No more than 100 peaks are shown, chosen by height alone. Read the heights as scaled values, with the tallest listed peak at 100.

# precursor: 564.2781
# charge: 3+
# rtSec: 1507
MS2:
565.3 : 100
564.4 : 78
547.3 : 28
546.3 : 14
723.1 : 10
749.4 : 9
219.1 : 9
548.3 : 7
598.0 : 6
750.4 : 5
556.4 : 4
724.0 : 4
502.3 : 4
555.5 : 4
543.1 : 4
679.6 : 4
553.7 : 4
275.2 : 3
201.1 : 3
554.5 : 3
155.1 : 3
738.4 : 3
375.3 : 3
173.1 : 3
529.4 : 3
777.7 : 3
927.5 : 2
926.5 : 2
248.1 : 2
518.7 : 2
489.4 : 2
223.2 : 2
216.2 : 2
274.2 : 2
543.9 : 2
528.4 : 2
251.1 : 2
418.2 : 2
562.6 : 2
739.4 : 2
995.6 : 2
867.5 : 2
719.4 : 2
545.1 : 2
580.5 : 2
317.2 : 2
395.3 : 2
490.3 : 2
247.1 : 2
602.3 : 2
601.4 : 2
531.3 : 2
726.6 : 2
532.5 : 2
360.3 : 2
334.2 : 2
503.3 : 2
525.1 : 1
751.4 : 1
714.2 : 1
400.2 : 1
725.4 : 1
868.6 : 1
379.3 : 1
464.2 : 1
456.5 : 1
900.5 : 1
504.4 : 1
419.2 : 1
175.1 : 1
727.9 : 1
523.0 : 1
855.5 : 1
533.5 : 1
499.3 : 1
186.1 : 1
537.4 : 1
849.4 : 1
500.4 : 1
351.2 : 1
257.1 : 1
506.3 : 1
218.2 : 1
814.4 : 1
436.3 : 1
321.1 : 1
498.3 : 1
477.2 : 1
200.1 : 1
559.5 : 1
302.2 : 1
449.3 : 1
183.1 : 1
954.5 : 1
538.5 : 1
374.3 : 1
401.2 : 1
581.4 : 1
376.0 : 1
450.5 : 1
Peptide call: M(+15.99)VSYAQQEHVGAVGAK (very strong, 99%)
Formula: C72H115N21O24S
Theoretical neutral mass: 1689.8145 Da
Precursor mass error: -1.2 ppm
Backbone bonds with an ion: 12 of 15
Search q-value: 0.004
Observed mass: 1689.812 Da
Fragment assignments: [(201.1, "y2-17"), (218.2, "y2"), (219.1, "a2"), (247.1, "b2"), (275.2, "y3"), (334.2, "b3"), (374.3, "y4"), (375.3, "y11^3+"), (502.3, "y6"), (503.3, "y6 13C"), (598.0, "y12^2+"), (601.4, "y7"), (679.6, "y13^2+"), (723.1, "y14^2+"), (738.4, "y8"), (867.5, "y9"), (995.6, "y10")]

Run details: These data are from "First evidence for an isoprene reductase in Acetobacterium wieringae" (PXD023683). Experimental condition: organism: enrichment culture (Acetobacterium wieringae and Comamonas sp.); material: cells; medium: H2/bicarbonate minimal medium; treatment: no isoprene; time: 10 days. Protein digestion was performed with trypsin. Acquisition details: instrument Orbitrap Fusion Lumos, fragmentation HCD. Fragment m/z values are accurate only to about 0.5.